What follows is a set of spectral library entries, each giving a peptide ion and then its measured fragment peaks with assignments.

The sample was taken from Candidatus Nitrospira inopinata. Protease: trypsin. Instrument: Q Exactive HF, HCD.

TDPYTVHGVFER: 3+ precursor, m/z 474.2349
• 101.072:21
• 103.040:12
• 110.072:69 [H immonium]
• 127.087:47
• 129.066:45
• 136.076:22 [Y immonium]
• 145.097:21
• 171.077:83
• 173.129:95 [TV-28 internal]
• 175.119:60 [y_1]
• 189.087:67 [a_2]
• 201.124:14 [TV internal]
• 215.114:23
• 217.082:50 [b_2]
• 233.129:64 [PY-28 internal]
• 261.124:33 [PY internal]
• 299.654:13
• 344.161:24 [PYT-18 internal]
• 362.172:35 [PYT internal]
• 372.694:80 [y_6^2]
• 388.340:40
• 402.209:35 [y_10^3]
• 422.228:16 [y_7^2]
• 431.346:36
• 443.230:13
• 451.231:25 [y_3]
• 455.270:23
• 493.612:72
• 531.290:14
• 550.299:12 [y_4]
• 554.284:50 [y_9^2]
• 565.637:82
• 602.327:20
• 602.810:25 [y_10^2]
• 607.321:100 [y_5]
• 733.367:39
• 744.381:88 [y_6]
• 843.449:33 [y_7]
• 944.496:47 [y_8]
• 1107.560:13 [y_9]
P(correct): 99%

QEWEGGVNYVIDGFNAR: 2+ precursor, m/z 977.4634
• 159.092:45 [W immonium]
• 175.119:17 [y_1]
• 187.087:11
• 195.077:6
• 210.026:4
• 212.104:13
• 213.088:6
• 230.114:16 [a_2]
• 240.098:26 [b_2-18]
• 241.083:8 [b_2-17]
• 246.157:5 [y_2]
• 258.109:29 [b_2]
• 298.120:4 [EW-18 internal]
• 299.104:7
• 316.130:14 [EW internal]
• 360.200:8 [y_3]
• 373.152:7 [WEG internal]
• 377.183:5 [VNY internal]
• 399.167:6
• 426.178:8 [b_3-18]
• 427.161:18 [b_3-17]
• 430.173:5 [WEGG internal]
• 444.189:13 [b_3]
• 555.221:9 [b_4-18]
• 556.203:6 [b_4-17]
• 564.290:100 [y_5]
• 670.249:12 [b_6-17]
• 679.317:33 [y_6]
• 792.402:44 [y_7]
• 891.470:34 [y_8]
• 968.454:17 [precursor-18^2]
• 1046.426:7 [b_9-17]
• 1054.533:24 [y_9]
• 1151.550:5 [y_10-17]
• 1168.577:50 [y_10]
• 1267.647:10 [y_11]
• 1324.668:16 [y_12]
• 1381.690:50 [y_13]
• 1510.732:21 [y_14]
• 1696.813:14 [y_15]
P(correct): 99%